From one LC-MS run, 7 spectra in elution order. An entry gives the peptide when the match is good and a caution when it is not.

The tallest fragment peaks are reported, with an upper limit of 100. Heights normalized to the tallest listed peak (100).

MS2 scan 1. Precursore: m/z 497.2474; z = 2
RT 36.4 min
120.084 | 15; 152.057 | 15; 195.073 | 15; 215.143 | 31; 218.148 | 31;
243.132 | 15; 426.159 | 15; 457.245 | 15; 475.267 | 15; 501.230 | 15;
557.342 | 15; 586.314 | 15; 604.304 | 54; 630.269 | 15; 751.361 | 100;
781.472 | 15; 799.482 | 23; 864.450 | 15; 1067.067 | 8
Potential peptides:
1. ELFEEQAK: 80%
Marked peaks: 751.361 = y6 | 604.304 = y5 | 215.143 = a2 | 218.148 = y2 | 243.132 = b2 | 457.245 = y4-H2O | 475.267 = y4 | 501.230 = b4-H2O | 630.269 = b5-H2O | 864.450 = y7

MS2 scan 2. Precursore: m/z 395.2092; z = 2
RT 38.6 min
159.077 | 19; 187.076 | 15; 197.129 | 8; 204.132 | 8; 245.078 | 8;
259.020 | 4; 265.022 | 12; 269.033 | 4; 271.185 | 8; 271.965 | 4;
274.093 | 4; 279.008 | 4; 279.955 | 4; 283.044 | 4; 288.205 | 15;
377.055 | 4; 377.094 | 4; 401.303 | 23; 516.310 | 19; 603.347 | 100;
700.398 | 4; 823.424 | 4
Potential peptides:
1. DASDLLR: 65%
Marked peaks: 603.347 = y5 | 401.303 = y3 | 516.310 = y4 | 159.077 = a2 | 187.076 = b2 | 288.205 = y2 | 271.185 = y2-NH3 | 274.093 = b3

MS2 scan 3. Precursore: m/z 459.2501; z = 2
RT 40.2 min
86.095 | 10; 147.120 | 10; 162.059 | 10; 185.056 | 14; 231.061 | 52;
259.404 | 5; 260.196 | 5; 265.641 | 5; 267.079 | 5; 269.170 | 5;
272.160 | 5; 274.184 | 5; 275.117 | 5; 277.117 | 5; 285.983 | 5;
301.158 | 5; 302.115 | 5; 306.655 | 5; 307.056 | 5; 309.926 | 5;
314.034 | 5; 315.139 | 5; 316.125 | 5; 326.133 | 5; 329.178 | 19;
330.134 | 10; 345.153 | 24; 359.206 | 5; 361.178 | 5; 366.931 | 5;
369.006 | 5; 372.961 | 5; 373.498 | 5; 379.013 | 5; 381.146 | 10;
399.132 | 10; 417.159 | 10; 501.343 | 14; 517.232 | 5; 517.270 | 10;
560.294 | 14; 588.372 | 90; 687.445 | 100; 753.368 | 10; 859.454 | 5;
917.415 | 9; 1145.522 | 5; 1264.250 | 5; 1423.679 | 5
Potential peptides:
1. DDVSQIIK: 40%
Marked peaks: 687.445 = y6 | 588.372 = y5 | 231.061 = b2 | 329.178 = int. SQI | 501.343 = y4 | 330.134 = b3 | 86.095 = imm. L/I | 417.159 = b4 | 753.368 = b7-H2O | 260.196 = y2

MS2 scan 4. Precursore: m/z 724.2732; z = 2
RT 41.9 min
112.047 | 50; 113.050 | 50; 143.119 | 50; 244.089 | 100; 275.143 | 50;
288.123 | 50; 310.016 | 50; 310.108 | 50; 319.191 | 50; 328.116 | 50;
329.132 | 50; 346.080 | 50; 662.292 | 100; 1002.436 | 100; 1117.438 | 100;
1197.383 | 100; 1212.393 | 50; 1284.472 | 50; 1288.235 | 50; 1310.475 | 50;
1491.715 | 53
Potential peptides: no peptide assigned

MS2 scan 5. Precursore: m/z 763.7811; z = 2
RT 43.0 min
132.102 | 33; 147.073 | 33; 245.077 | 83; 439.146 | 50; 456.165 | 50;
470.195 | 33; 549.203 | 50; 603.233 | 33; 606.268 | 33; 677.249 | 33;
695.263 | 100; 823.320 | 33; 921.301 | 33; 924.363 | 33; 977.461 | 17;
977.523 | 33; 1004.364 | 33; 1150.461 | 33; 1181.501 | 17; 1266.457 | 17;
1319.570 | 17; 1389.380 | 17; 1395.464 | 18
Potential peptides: no reliable match

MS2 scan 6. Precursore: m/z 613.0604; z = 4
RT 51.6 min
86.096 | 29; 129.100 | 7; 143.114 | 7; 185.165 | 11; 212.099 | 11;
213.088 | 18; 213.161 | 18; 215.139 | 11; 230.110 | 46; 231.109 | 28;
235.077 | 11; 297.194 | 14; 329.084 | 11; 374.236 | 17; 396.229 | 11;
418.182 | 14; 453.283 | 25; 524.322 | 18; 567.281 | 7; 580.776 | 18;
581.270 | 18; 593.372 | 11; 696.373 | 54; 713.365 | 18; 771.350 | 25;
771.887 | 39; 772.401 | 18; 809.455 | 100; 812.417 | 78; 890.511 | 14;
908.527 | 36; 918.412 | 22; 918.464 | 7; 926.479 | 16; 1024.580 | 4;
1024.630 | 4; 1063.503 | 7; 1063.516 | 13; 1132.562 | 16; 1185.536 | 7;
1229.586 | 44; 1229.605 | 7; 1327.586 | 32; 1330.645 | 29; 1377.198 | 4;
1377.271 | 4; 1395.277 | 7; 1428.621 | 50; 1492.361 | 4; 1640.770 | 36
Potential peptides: no confident match

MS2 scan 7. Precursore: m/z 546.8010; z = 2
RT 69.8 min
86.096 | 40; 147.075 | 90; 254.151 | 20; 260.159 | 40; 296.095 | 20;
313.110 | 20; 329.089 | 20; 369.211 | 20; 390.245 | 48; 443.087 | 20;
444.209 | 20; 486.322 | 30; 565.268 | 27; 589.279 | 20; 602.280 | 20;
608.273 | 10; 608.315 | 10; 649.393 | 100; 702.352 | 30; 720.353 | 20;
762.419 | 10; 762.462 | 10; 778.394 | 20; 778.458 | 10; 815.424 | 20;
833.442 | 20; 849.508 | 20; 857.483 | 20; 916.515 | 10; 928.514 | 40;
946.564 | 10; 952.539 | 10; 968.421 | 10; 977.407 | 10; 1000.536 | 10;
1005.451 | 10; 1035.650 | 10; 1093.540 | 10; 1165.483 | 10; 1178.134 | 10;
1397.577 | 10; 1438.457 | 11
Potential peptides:
1. GDASIYLLLQ: 95%
Molecular formula: C50H81N11O16; Calculated mass: 1091.5863 Da; Order taken from the database: G1-A3
Marked peaks: 649.393 = y5 | 147.075 = y1 | 86.096 = imm. L/I | 260.159 = y2 | 928.514 = b9-H2O | 486.322 = y4 | 702.352 = b7-H2O | 313.110 = b4-H2O | 444.209 = b5 | 720.353 = b7 | 815.424 = b8-H2O | 833.442 = b8 | 849.508 = y7 | 762.462 = y6

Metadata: Phosphopeptide enrichment by HAMMOC (hydroxy acid-modified metal oxide chromatography) followed by LC-MS/MS; some runs analyse a precipitate fraction. Proteolytic enzyme: trypsin.